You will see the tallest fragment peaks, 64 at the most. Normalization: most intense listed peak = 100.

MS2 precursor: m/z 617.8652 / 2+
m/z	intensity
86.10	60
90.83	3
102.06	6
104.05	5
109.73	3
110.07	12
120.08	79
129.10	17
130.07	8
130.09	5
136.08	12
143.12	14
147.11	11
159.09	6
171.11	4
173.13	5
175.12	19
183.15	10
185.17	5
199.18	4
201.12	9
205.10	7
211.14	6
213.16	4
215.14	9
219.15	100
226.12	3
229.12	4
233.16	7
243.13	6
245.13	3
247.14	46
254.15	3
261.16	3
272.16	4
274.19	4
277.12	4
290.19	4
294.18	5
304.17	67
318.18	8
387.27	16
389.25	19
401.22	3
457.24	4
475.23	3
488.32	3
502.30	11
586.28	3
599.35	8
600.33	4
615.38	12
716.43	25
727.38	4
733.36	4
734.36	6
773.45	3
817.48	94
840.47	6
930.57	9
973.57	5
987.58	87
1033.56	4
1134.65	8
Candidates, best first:
  VFGITTLDIVR picked at isotope +1 - 90%
Modified residues: none; Intensity explained: 76%; Cleavages seen: 10 of 10; Neutral mass: 1233.716 Da (M+1 peak)
Peak annotations:
86.10	60	immonium L/I
90.83	3	unknown
102.06	6	unknown
104.05	5	unknown
109.73	3	unknown
110.07	12	unknown
120.08	79	immonium F
129.10	17	unknown
130.07	8	unknown
130.09	5	unknown
136.08	12	unknown
143.12	14	internal GI-CO
147.11	11	unknown
159.09	6	unknown
171.11	4	internal GI
173.13	5	unknown
175.12	19	y1
183.15	10	unknown
185.17	5	internal IV-CO
199.18	4	unknown
201.12	9	internal LD-CO
205.10	7	internal FG
211.14	6	unknown
213.16	4	internal IV
215.14	9	internal IT
219.15	100	a2
226.12	3	unknown
229.12	4	internal LD
233.16	7	unknown
243.13	6	unknown
245.13	3	unknown
247.14	46	b2
254.15	3	internal GIT-H2O
261.16	3	unknown
272.16	4	internal GIT
274.19	4	y2
277.12	4	unknown
290.19	4	unknown
294.18	5	unknown
304.17	67	b3
318.18	8	internal FGI
387.27	16	y3
389.25	19	unknown
401.22	3	unknown
457.24	4	unknown
475.23	3	unknown
488.32	3	unknown
502.30	11	y4
586.28	3	unknown
599.35	8	unknown
600.33	4	unknown
615.38	12	y5
716.43	25	y6
727.38	4	unknown
733.36	4	unknown
734.36	6	unknown
773.45	3	unknown
817.48	94	y7
840.47	6	unknown
930.57	9	y8
973.57	5	unknown
987.58	87	y9
1033.56	4	unknown
1134.65	8	y10

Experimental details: This one is from Psylliodes chrysocephalus. Conditions of this sample: material: whole body, adult females (pool of 4). The digest was prepared with trypsin. The instrument was Q Exactive, and the fragmentation method was HCD.